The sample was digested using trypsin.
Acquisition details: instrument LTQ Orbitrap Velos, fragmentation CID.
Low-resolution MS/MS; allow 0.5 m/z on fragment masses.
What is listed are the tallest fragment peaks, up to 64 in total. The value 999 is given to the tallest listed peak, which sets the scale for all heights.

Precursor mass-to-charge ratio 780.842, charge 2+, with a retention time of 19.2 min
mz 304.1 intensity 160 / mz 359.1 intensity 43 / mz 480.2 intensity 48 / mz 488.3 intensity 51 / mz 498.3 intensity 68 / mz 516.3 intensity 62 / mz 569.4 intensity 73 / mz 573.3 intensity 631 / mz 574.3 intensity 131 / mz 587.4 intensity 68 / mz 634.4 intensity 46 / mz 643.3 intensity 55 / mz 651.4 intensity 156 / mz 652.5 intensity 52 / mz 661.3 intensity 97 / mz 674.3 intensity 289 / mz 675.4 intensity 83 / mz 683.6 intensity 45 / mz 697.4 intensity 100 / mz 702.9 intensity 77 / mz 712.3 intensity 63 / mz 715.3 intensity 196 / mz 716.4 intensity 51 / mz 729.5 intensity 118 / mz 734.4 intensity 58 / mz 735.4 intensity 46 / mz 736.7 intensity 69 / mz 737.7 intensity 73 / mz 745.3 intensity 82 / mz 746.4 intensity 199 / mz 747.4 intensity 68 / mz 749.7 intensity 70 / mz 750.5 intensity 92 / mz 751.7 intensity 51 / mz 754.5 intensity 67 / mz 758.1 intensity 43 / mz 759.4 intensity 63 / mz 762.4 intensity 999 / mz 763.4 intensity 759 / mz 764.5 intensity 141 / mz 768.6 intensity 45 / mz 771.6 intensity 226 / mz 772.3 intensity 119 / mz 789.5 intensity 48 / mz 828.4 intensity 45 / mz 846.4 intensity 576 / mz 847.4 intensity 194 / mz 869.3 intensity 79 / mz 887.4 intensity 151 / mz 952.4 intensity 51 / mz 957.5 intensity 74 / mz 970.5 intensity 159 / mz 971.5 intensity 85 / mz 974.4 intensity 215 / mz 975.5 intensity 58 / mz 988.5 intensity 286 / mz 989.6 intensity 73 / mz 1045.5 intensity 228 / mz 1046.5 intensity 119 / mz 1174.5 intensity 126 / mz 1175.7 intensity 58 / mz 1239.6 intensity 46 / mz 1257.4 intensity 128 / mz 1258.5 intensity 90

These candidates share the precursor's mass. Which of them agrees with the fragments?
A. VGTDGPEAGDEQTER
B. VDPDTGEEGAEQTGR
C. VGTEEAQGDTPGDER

Answer: C
The counts of b and y ions that match are 4 for A, 4 for B and 17 for C.

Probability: 0.99
Peaks accounted for: 304.1 is y2, 359.1 is a4, 488.3 is a5, 498.3 is b5-H2O, 516.3 is b5, 569.4 is b6-H2O, 573.3 is y5, 574.3 is y5 isotope, 674.3 is y6, 675.4 is y6 isotope, 697.4 is b7-H2O, 702.9 is y13++, 715.3 is b7, 716.4 is b7 isotope, 754.5 is b8-H2O, 828.4 is y8-H2O, 846.4 is y8, 847.4 is y8 isotope, 869.3 is b9-H2O, 887.4 is b9, 957.5 is y9-NH3, 970.5 is b10-H2O, 974.4 is y9, 975.5 is y9 isotope, 988.5 is b10, 989.6 is b10 isotope, 1045.5 is y10, 1046.5 is y10 isotope, 1174.5 is y11, 1175.7 is y11 isotope, 1239.6 is b13-H2O